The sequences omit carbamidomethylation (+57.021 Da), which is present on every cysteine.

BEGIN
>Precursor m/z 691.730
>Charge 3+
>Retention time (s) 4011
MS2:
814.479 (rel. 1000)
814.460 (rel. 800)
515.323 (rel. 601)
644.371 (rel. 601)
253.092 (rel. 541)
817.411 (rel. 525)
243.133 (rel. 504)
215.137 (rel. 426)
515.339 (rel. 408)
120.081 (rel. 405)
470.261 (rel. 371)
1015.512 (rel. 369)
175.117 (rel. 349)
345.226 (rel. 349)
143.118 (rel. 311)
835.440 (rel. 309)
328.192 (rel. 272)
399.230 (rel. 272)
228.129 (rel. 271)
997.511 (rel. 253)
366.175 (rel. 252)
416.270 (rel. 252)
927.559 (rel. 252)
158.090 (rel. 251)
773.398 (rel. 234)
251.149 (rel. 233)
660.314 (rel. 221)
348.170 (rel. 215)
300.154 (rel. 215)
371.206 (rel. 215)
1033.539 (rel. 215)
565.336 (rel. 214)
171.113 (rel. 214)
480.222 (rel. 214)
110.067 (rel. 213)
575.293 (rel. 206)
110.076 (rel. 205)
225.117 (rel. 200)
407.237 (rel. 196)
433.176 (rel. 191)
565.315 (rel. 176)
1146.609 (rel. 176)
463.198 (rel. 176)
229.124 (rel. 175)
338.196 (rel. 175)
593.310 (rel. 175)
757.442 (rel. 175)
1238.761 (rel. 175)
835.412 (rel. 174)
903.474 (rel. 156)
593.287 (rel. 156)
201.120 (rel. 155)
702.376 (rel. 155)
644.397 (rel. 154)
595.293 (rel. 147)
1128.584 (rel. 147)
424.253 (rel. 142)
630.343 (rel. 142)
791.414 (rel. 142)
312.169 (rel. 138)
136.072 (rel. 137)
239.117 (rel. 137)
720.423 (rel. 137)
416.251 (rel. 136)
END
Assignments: y1 (175.12), y3 (345.23), y5 (515.32), y6 (644.37), y7 (757.44), y8 (814.48), y9 (927.56), y12 (1238.76), b2 (243.13), b4 (470.26), b7 (835.44), b9 (1033.54), b10 (1146.61), b11 2+ (630.34), y1-NH3 (158.09), y3-NH3 (328.19), y4-NH3 (399.23), b5-H2O (565.34), b7-H2O (817.41), b9-H2O (1015.51), b10-H2O (1128.58), a2 (215.14), int LG-CO (143.12), int LG (171.11), int LH (251.15), int HD (253.09), int GLE (300.15), int LHD (366.18), int NLHD (480.22)
Likeliest peptide: ELLNLHDPTLLGLEVAGLR
How sure: almost certain, 99%
PTMs: none | Elemental formula: C93H157N25O28 | Theoretical neutral mass: 2072.1630 Da | Intensity explained: 57% | Cleavages seen: 11 of 18 | Neutral mass: 2072.168 Da

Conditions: The sample was obtained from Mus musculus. Sample details: material: testis; genotype: PRSS37-EGFP knock-in heterozygous; extract: anti-GFP immunoprecipitation. Enzyme: trypsin. Acquired on TripleTOF 5600.